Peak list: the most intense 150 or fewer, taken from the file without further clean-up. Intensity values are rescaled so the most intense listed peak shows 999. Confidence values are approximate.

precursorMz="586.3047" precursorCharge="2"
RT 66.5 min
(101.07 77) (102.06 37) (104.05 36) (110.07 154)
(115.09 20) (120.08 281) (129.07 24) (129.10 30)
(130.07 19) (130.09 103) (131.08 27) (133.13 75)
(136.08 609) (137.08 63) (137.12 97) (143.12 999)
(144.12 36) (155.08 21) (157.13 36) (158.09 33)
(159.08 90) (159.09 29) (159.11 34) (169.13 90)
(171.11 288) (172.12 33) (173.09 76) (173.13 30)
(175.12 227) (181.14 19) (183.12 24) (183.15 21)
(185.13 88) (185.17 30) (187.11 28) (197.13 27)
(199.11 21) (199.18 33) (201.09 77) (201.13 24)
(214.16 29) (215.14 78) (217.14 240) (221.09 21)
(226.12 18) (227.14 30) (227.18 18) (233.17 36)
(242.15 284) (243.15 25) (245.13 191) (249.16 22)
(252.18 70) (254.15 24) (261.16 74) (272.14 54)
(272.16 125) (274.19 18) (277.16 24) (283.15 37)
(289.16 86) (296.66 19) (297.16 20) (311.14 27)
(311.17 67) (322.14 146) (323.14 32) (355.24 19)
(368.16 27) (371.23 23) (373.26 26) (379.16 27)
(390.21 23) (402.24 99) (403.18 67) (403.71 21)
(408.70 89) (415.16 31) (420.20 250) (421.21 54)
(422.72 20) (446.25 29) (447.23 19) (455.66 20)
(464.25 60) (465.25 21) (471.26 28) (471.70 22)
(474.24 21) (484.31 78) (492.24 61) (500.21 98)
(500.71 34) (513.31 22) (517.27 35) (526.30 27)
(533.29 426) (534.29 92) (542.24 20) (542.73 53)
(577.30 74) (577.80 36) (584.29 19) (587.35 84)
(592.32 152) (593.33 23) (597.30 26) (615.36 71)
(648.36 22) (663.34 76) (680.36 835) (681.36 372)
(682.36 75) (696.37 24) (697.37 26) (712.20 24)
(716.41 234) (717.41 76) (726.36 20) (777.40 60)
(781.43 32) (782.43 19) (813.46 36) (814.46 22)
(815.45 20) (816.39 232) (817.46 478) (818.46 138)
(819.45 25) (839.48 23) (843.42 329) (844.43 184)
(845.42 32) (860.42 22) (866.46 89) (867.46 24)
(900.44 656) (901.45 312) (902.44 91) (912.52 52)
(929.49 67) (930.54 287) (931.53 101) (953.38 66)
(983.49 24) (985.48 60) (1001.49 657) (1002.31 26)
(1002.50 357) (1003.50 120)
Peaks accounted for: 175.12 is y1, 289.16 is y2, 420.20 is y3, 533.29 is y4, 680.36 is y5, 843.42 is y6, 900.44 is y7, 1001.49 is y8, 171.11 is b2, 272.16 is b3, 492.24 is b5, 158.09 is y1-NH3, 272.14 is y2-NH3, 403.18 is y3-NH3, 983.49 is y8-H2O, 254.15 is b3-H2O, 311.17 is b4-H2O, 474.24 is b5-H2O, 143.12 is a2, 464.25 is a5, 577.30 is p-H2O++, 131.08 is TG-CO internal, 159.08 is TG internal, 197.13 is IT-H2O internal, 215.14 is IT internal, 217.14 is LM-CO internal, 221.09 is GY internal, 233.17 is FL-CO internal, 245.13 is LM internal, 261.16 is FL internal, 283.15 is YF-CO internal, 311.14 is YF internal, 322.14 is TGY internal, 368.16 is GYF internal, 104.05 is imm. M, 120.08 is imm. F, 136.08 is imm. Y, 137.08 is imm. Y isotope, 144.12 is a2 isotope, 172.12 is b2 isotope, 323.14 is TGY internal isotope, 534.29 is y4 isotope, 577.80 is p-H2O++ isotope, 681.36 is y5 isotope, 682.36 is y5 2nd isotope, 844.43 is y6 isotope, 845.42 is y6 2nd isotope, 901.45 is y7 isotope, 902.44 is y7 2nd isotope, 1002.50 is y8 isotope, 1003.50 is y8 2nd isotope
Leading candidate: GITGYFLMNR
Confidence: confident
Modified residues: none | Elemental formula: C53H82N14O14S | Monoisotopic mass: 1170.5856 Da | Precursor mass error: +7.9 ppm | Bonds covered: 8 of 9 | Protein's organism: Homo sapiens | Observed mass: 1170.595 Da

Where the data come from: Organism: Homo sapiens. Sample details: extract: whole proteome; method: triplex SILAC (light/medium/heavy), basic reversed-phase fractionation, Q Exactive; silac mix: light DMSO, medium lenalidomide 1 uM, heavy lenalidomide 10 uM; fraction: 23. Fragmentation | HCD.